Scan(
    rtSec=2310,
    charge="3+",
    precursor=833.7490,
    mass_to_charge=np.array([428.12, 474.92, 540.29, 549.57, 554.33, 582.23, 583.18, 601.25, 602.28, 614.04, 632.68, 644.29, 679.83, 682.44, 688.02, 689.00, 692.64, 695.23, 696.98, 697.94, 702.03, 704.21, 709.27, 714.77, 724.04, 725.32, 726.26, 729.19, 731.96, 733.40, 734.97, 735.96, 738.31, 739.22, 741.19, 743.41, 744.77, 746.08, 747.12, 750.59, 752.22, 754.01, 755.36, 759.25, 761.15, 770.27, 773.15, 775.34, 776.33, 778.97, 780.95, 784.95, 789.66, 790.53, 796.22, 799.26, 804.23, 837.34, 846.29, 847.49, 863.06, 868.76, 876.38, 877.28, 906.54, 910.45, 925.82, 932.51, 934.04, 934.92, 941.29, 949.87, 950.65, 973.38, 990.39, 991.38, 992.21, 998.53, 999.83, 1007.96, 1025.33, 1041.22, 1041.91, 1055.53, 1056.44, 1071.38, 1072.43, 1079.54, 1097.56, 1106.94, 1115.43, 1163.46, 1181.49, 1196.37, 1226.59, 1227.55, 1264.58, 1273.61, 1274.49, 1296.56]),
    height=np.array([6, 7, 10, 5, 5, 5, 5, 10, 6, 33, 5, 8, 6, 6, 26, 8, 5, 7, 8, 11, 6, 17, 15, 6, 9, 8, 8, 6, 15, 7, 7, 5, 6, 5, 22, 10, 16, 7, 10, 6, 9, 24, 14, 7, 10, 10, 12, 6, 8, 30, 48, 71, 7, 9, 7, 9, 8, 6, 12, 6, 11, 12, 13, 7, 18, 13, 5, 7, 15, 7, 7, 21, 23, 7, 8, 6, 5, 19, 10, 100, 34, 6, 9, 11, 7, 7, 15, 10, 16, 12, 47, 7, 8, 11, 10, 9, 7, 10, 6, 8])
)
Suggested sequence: AAQSKDSSAPGSGEPRPKTEKELE [very strong, 99%]
Modified residues: none
Formula: C103H171N31O41
Precursor error: +0.1 ppm
From protein: Valine--tRNA ligase (vas2, O75005)
Location: 8-31
Order not fixed by the main ion series: A1-Q3, S4-K5, S12-E14, P15-R16, K18-K21, E22-L23
Fragment matches: 601.25 is b6, 614.04 is y10²⁺, 704.21 is b21³⁺, 750.59 is y13²⁺, 775.34 is b8, 778.97 is y14²⁺, 784.95 is b23³⁺, 846.29 is b9, 863.06 is y16²⁺, 876.38 is y7, 877.28 is y7+i, 906.54 is y17²⁺, 949.87 is y18²⁺, 973.38 is y8, 1007.96 is y19²⁺, 1055.53 is b21²⁺, 1115.43 is y21²⁺, 1226.59 is y10, 1227.55 is y10+i, 1273.61 is b14, 1274.49 is b14+i

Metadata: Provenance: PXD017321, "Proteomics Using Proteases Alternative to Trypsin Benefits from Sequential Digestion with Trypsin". The sample derives from Schizosaccharomyces pombe OY26. Conditions of this sample: strain: oy26; material: whole cell lysate; extract: in-gel digest with GluC. Digest: Glu-C. The fragmentation method was CID, and the measurements were made on LTQ Orbitrap Elite. Fragment masses are of low resolution, good to about 0.5 m/z.